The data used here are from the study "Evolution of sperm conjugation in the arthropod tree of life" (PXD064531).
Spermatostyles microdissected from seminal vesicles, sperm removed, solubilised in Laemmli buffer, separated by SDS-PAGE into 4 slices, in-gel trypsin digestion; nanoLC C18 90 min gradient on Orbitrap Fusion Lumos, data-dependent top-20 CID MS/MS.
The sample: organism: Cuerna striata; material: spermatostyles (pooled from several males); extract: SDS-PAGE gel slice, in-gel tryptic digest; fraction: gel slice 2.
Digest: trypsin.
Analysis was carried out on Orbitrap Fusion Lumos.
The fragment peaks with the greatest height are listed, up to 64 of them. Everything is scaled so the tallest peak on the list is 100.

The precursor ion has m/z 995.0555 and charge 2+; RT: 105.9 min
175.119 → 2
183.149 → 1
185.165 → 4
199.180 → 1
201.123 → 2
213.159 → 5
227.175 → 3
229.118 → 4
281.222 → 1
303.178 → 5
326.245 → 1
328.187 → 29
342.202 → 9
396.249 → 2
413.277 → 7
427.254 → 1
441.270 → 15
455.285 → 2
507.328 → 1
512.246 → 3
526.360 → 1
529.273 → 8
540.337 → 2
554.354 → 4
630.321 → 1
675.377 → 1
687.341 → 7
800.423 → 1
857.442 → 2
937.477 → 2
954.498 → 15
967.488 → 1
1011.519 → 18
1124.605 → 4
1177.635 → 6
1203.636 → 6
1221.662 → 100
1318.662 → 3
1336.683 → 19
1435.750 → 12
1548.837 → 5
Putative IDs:
- IVDLLVDPLGPGLGTPEQR (prob. 0.99)
Calculated mass: 1988.0942 Da; Cleavages seen: 16 of 18; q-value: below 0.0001; Precursor neutral mass: 1988.096 Da; Order not shown by the fragments: I1-V2, P16-E17
Fragment ions: y1+ (175.12), y2+ (303.18), y4+ (529.27), y5+ (630.32), y6+ (687.34), y7+ (800.42), y8+ (857.44), y9+ (954.50), y10+ (1011.52), y11+ (1124.61), y12+ (1221.66), y13+ (1336.68), y14+ (1435.75), y15+ (1548.84), b2+ (213.16), b3+ (328.19), b4+ (441.27), b5+ (554.35), y4-NH3+ (512.25), y9-NH3+ (937.48), y12-H2O+ (1203.64), y13-H2O+ (1318.66), a2+ (185.17), a4+ (413.28), a5+ (526.36), int LL-CO (199.18), int DL-CO (201.12), int LL (227.18), int DL (229.12), int LLV (326.25), int DLL (342.20)